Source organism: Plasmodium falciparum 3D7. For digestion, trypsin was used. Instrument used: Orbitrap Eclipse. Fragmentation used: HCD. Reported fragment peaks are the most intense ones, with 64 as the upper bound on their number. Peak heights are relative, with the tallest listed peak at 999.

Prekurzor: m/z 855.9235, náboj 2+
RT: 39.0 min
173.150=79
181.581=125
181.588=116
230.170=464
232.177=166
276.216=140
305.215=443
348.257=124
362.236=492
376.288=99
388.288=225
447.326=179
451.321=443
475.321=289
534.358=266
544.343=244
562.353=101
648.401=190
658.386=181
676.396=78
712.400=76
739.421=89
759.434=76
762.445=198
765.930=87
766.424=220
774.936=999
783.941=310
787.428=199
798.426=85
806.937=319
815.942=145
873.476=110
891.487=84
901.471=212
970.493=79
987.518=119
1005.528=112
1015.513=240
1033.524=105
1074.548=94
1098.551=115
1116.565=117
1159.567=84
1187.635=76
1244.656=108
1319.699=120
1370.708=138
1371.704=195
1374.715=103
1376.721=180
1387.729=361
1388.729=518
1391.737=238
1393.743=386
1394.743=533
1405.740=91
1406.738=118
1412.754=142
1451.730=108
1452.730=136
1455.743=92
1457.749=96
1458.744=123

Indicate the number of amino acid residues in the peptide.
Length: 9 residues.

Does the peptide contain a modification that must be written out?
Yes, it is modified: a TMTpro tag on the N-terminus, phosphorylation on S3, oxidation on M8 and a TMTpro tag on K9.

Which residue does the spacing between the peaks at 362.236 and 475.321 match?
The gap comes to 113.085. The residue that fits is leucine or isoleucine (L/I), residue mass 113.084.

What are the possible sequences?
[TMTpro]-GIS[Phospho]NENNM[Oxidation]K[TMTpro]
ID confidence: 99%

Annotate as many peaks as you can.
362.24 (b1+), 451.32 (y1+), 305.22 (cleaved tag), 806.94 (prec-H3PO4++), 475.32 (b2+), 534.36 (y2-CH4SO+), 544.34 (b3-H3PO4+), 1015.51 (b7-H3PO4+), 901.47 (b6-H3PO4+), 787.43 (b5-H3PO4+), 762.45 (y4-CH4SO+), 648.40 (y3-CH4SO+), 658.39 (b4-H3PO4+), 447.33 (a2+), 1005.53 (y6-CH4SO+), 891.49 (y5-CH4SO+), 712.40 (y3+)

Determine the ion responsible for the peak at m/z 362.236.
At m/z 362.236: b1+, corresponding to the first residue (G), charge 1+.

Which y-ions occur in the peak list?
y1 and y3.